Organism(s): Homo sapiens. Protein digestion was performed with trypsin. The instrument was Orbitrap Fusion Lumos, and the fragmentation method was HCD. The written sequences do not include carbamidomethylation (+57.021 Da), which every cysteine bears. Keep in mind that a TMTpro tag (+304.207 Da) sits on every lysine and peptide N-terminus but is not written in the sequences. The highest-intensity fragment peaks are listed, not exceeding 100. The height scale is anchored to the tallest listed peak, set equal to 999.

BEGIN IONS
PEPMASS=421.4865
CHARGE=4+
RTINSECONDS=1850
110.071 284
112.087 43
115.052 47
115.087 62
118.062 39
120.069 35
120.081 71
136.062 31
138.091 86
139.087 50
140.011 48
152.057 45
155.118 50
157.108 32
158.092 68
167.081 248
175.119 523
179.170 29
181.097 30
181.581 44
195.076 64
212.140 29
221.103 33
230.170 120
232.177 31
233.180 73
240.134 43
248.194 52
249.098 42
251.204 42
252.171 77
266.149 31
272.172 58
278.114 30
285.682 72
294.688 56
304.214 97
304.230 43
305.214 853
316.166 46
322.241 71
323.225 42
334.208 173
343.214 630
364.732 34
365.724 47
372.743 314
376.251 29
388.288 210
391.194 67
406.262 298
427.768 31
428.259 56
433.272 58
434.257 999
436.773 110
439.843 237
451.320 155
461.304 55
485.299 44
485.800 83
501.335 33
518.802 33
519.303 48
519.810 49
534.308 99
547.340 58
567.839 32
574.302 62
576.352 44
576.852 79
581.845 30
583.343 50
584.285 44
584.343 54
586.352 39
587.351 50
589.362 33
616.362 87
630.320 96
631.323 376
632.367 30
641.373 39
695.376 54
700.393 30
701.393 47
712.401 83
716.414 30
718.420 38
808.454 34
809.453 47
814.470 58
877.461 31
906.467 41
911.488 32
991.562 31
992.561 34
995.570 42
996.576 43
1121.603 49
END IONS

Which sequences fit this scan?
{"ELS[+79.9663]PQHKR": "99%"}

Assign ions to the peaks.
110.071 is H immonium, 112.087 is R-NH3 immonium, 157.108 is y1-H2O+, 158.092 is y1-NH3+, 175.119 is y1+, 304.214 is y2++, 305.214 is intact tag, 372.743 is y3++, 406.262 is a1+, 428.259 is y4-NH3++, 434.257 is b1+, 436.773 is y4++, 485.299 is y5++, 519.810 is y6-H3PO4++, 547.340 is b2+, 576.352 is y7-H3PO4++, 616.362 is b3-H3PO4+

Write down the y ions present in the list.
y1, y2, y3, y4 and y5.

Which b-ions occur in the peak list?
b1 and b2.

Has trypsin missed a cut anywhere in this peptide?
Missed cleavage count: 1; located after K7.